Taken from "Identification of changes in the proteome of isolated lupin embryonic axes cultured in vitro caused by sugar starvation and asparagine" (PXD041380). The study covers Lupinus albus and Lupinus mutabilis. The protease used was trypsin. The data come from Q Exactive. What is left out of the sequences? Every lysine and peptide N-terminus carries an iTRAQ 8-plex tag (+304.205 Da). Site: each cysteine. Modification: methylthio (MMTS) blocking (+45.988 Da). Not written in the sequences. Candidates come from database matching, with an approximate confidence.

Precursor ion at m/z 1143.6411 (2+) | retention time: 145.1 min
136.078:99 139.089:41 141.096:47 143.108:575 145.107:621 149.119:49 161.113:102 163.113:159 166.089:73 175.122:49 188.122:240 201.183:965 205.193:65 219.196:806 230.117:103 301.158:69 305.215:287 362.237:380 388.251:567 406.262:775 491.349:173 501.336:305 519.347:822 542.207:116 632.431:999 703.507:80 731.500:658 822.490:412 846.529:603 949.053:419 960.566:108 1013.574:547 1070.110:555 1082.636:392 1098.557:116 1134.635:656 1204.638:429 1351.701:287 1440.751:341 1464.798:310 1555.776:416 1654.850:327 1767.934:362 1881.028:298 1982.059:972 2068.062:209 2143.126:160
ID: unassigned
Neutral mass: 2285.268 Da